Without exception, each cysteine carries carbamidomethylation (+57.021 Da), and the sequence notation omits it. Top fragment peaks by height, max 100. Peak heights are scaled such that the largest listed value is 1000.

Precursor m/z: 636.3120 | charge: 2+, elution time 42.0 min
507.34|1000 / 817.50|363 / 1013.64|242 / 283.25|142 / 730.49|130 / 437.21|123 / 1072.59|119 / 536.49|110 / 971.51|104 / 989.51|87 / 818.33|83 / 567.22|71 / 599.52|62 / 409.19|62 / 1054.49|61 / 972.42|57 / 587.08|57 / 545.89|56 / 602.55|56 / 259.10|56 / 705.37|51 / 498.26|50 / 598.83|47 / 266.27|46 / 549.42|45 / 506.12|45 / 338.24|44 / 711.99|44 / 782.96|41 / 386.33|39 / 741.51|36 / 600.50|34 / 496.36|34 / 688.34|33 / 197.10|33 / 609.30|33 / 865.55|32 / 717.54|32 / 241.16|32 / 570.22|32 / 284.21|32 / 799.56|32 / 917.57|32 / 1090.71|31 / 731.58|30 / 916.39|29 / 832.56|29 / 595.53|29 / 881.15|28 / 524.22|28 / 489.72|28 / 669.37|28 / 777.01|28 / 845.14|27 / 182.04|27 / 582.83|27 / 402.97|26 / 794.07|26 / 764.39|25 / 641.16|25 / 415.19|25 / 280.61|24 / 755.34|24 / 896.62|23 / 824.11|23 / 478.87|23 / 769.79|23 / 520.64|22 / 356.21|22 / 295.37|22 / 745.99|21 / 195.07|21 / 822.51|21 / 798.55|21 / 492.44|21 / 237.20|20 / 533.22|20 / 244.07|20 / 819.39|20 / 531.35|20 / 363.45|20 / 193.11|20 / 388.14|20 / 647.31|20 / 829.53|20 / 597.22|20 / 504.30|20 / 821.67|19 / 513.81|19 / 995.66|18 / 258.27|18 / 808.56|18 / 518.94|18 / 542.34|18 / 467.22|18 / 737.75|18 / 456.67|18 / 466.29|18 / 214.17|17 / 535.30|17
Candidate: EEPVSYKGVTY (very strong, 99%)
Monoisotopic mass: 1270.6081 Da
Cleavages seen: 7 of 10
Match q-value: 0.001
Organism: Sus scrofa
Order taken from the database: K7-V9
Interpreted peaks: 241.16 b2-H2O; 259.10 b2; 283.25 y2; 338.24 b3-H2O; 356.21 b3; 437.21 b4-H2O; 507.34 y9(2+); 524.22 b5-H2O; 542.34 b5; 549.42 y5-H2O; 705.37 b6; 730.49 y6; 731.58 y6+i; 799.56 y7-H2O; 817.50 y7; 818.33 y7+i; 971.51 b9-H2O; 972.42 b9-H2O+i; 989.51 b9; 1013.64 y9; 1072.59 b10-H2O; 1090.71 b10

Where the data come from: Biological source: Sus scrofa domesticus. Recorded for this sample: strain: Pietrain; material: ejaculated spermatozoa; health: mature fertile; fraction: gel band 19; extract: SDS extraction, SDS-PAGE in-gel tryptic digest. Protein cleavage by trypsin. Fragmentation was carried out by CID, with LTQ Orbitrap Velos as the instrument. Fragment m/z values are accurate only to about 0.5.